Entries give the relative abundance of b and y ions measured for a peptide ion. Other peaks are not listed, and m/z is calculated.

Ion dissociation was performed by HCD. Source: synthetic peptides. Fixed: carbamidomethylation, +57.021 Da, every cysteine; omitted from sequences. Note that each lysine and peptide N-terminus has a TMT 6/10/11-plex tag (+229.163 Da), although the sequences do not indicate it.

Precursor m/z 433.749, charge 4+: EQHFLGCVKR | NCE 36
487.271 1.000 "b2"
481.294 0.950 "y6^2+"
554.829 0.860 "y7^2+"
424.752 0.510 "y5^2+"
359.213 0.440 "b1"
624.330 0.340 "b3"
312.669 0.270 "b3^2+"
175.119 0.210 "y1"
386.203 0.080 "b4^2+"
623.358 0.060 "y8^2+"
415.908 0.050 "y8^3+"
471.256 0.040 "b6^2+"
848.497 0.040 "y5"
396.242 0.030 "y4^2+"
442.745 0.030 "b5^2+"
316.226 0.020 "y3^2+"
961.581 0.020 "y6"
771.399 0.010 "b4"

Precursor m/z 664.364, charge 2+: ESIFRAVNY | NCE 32
573.827 1.000 "b8^2+"
969.515 0.972 "y8"
559.329 0.887 "b3"
431.753 0.591 "b5^2+"
359.213 0.437 "b1"
706.397 0.423 "b4"
516.806 0.394 "b7^2+"
296.124 0.310 "y2"
446.245 0.296 "b2"
467.271 0.239 "b6^2+"
769.399 0.211 "y6"
882.483 0.183 "y7"
182.081 0.113 "y1"
1032.604 0.099 "b7"
622.331 0.085 "y5"
862.498 0.042 "b5"
933.536 0.042 "b6"
395.193 0.028 "y3"

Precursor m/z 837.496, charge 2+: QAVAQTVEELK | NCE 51
358.229 1.000 "b1"
429.266 0.720 "b2"
528.334 0.320 "b3"
599.371 0.160 "b4"
376.276 0.150 "y1"
727.430 0.080 "b5"
489.360 0.070 "y2"
618.402 0.020 "y3"
828.478 0.020 "b6"
747.445 0.010 "y4"